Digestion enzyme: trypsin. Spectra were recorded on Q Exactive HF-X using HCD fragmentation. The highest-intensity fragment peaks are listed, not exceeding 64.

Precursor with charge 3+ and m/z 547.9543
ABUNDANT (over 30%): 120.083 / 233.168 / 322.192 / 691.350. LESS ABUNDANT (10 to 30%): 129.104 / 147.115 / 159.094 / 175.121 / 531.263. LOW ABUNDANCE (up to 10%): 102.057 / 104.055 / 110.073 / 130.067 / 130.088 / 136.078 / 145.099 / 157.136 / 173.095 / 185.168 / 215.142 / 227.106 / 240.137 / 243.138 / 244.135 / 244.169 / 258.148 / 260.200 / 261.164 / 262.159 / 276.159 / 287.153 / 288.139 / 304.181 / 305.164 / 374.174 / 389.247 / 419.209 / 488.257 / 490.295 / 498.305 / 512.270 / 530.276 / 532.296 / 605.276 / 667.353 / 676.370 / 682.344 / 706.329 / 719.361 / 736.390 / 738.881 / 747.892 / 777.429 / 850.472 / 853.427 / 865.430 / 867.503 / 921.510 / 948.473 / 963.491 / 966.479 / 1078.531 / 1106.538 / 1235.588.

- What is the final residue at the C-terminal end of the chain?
  K, lysine.

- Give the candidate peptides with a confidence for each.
  1. FIFRN[Deamidated]GETWTIEK: 0.98

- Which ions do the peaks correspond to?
  immonium E 102.057, immonium F 120.083, y1-H2O 129.104, y2-NH3^2+ 130.067, y1-NH3 130.088, y1 147.115, immonium W 159.094, int. TI 215.142, a2 233.168, int. IE 243.138, y2-H2O 258.148, b2 261.164, y2 276.159, int. TW 288.139, int. FR 304.181, y3 389.247, int. FRN[Deamidated] 419.209, y4 490.295, int. IFRN[Deamidated] 532.296, y5 676.370, y11-H2O^2+ 682.344, y11^2+ 691.350, b6-NH3 719.361, b6 736.390, y12-H2O^2+ 738.881, y12^2+ 747.892, y6 777.429, b7 865.430, b8-H2O 948.473, y8 963.491, b8 966.479, y9 1078.531, b10-H2O 1235.588